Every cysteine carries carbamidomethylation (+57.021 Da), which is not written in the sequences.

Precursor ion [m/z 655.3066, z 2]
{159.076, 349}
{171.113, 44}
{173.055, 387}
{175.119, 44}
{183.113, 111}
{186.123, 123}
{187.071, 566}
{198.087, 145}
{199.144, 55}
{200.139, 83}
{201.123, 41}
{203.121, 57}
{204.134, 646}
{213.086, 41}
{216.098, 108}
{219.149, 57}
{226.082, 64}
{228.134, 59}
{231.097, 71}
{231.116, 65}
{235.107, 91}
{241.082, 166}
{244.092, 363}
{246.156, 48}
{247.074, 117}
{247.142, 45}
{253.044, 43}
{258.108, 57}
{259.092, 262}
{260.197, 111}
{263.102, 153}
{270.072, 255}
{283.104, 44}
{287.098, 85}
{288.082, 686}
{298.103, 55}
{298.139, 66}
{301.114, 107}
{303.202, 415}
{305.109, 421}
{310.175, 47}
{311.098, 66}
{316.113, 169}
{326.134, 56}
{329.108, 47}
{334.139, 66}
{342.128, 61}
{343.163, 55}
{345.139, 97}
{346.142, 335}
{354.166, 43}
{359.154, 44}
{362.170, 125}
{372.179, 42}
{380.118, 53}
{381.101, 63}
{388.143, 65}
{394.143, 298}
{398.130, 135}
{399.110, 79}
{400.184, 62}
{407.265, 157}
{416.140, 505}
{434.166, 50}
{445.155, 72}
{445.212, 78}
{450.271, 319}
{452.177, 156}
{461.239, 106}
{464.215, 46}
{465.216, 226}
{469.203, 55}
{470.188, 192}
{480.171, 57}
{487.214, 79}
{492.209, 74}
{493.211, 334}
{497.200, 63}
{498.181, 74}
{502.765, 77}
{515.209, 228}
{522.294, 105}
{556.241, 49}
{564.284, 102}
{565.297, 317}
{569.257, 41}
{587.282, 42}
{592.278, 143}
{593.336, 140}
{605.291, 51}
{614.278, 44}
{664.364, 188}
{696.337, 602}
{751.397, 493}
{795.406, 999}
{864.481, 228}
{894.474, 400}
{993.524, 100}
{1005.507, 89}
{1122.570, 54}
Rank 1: DGDQVVMDFVGK, 0.99
Formula: C56H88N14O20S; Theoretical neutral mass: 1308.6020 Da; Share of listed intensity explained: 50%; Bond coverage: 9 of 11; Source protein: Trigger factor (tig, Q5LR43); Location: 164-175; Taxon: Ruegeria pomeroyi; Order not fixed by the main ion series: D1-G2, G11-K12
Peak annotations:
173.055 b(2)
186.123 y(2)-H2O
204.134 y(2)
270.072 b(3)-H2O
288.082 b(3)
301.114 int GDQ
303.202 y(3)
343.163 int DQV
346.142 int VMD
362.170 int DFV
388.143 a(4)
394.143 int MDF
398.130 b(4)-H2O
399.110 b(4)-NH3
400.184 int GDQV
416.140 b(4)
445.212 int VVMD
450.271 y(4)
487.214 a(5)
493.211 int VMDF
497.200 b(5)-H2O
498.181 b(5)-NH3
502.765 y(9)-H2O^2+
515.209 b(5)
565.297 y(5)
614.278 b(6)
696.337 y(6)
795.406 y(7)
894.474 y(8)
1005.507 y(9)-NH3

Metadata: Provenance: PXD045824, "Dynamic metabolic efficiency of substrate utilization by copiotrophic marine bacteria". The study covers Alteromonas macleodii and Ruegeria pomeroyi DSS-3. Conditions of this sample: strain: DSS-3; material: cells; medium: acetate. Digestion was done with trypsin. Instrument: Orbitrap Fusion.